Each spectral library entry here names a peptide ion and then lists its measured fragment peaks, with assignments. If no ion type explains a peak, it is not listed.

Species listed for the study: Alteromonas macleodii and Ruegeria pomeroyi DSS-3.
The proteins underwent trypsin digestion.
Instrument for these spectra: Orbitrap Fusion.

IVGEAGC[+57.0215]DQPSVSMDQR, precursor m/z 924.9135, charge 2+
175.120 11 y1
185.165 34 a2
187.071 4 GE internal
201.087 3 EA internal
213.159 20 b2
218.059 3 GC[+57.0215] internal
258.109 17 GEA internal
270.181 6 b3
286.149 3 y2-NH3
303.177 81 y2
357.178 6 VGEA internal
371.194 3 PSVS internal
399.228 4 b4
404.124 11 C[+57.0215]DQ internal
418.204 6 y3
461.142 4 GC[+57.0215]DQ internal
549.243 6 y4
636.272 42 y5
822.379 5 y7
919.428 100 y8
1030.474 13 y9-NH3
1047.477 22 y9
1162.521 10 y10
1322.553 7 y11
1379.563 26 y12
1450.597 18 y13
1636.674 17 y15
Est. probability: 0.99

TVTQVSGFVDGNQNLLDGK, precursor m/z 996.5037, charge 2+
173.128 58 a2
183.113 10 b2-H2O
200.139 10 QV-CO internal
201.123 68 b2
204.134 39 y2
212.102 12 TQ-H2O internal
228.134 19 QV internal
230.113 100 TQ internal
284.160 20 b3-H2O
302.169 14 b3
311.171 13 VTQ-H2O internal
319.162 44 y3
329.181 33 VTQ internal
412.219 39 b4-H2O
430.229 28 b4
432.245 31 y4
511.289 15 b5-H2O
529.299 20 b5
545.328 16 y5
659.374 20 y6
787.434 8 y7
958.494 40 y9
1073.520 47 y10
1172.589 31 y11
1319.655 14 y12
1376.680 36 y13
1463.710 81 y14
1562.776 21 y15
Est. probability: 0.99

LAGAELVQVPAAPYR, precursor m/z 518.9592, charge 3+
157.133 6 a2
169.097 11 PA internal
175.119 12 y1
185.128 5 b2
228.134 6 VQ internal
233.128 4 PY-CO internal
240.134 6 PAA internal
242.149 4 b3
258.108 7 GAE internal
261.123 3 PY internal
313.186 4 b4
329.144 5 AGAE internal
337.684 21 y6++
341.218 4 LVQ internal
371.192 6 GAEL internal
414.235 4 a5
418.208 14 y3-NH3
424.217 5 b5-H2O
435.234 14 y3
442.227 13 b5
470.260 4 ELVQ internal
489.245 3 y4-NH3
506.272 17 y4
527.320 6 a6
555.313 18 b6
577.309 23 y5
654.381 7 b7
657.335 4 y6-NH3
674.360 100 y6
773.430 7 y7
782.436 4 b8
901.485 5 y8
Est. probability: 0.99

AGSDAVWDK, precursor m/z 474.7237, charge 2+
216.097 28 b3
262.139 54 y2
430.200 29 y8-H2O++
448.219 100 y3
547.290 48 y4
618.324 44 y5
733.345 30 y6
877.405 31 y8
Est. probability: 0.99